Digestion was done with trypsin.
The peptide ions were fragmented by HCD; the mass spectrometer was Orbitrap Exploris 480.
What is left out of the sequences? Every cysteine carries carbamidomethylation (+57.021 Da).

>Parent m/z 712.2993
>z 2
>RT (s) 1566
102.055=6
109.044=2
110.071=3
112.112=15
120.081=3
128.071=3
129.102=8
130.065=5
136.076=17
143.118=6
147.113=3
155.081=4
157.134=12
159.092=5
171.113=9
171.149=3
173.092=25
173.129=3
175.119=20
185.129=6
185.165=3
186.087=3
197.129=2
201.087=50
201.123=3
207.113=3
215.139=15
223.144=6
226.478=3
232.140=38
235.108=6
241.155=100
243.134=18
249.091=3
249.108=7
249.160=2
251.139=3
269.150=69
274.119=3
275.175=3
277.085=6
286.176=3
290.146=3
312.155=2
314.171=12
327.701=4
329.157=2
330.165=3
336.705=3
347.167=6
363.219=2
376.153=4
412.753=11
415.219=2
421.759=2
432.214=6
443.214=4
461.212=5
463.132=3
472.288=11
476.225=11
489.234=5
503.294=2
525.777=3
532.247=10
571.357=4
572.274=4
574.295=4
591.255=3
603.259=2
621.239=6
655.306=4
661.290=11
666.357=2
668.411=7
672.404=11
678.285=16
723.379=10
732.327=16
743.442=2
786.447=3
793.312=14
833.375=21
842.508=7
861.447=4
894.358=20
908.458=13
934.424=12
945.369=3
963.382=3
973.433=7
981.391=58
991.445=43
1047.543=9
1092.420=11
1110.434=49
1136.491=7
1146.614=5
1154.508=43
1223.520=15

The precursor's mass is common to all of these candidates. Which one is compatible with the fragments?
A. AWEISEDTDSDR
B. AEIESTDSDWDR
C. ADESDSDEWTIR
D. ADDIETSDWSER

Answer: B
b and y ions matched: 2 for A, 13 for B, 1 for C and 1 for D.

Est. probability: 99%
Matched peaks: {"y8": 981.391, "b2": 201.087, "y9": 1110.434, "a2": 173.092, "y7": 894.358, "y1": 175.119, "y5": 678.285, "y10": 1223.520, "y6": 793.312, "b3": 314.171, "y9-H2O": 1092.420, "y3": 476.225, "E immonium": 102.055, "W immonium": 159.092, "b4": 443.214, "y8-H2O": 963.382, "a3": 286.176, "y4": 591.255, "y2": 290.146, "IES internal": 330.165, "y10-H2O++": 603.259, "a4": 415.219, "IES-H2O internal": 312.155}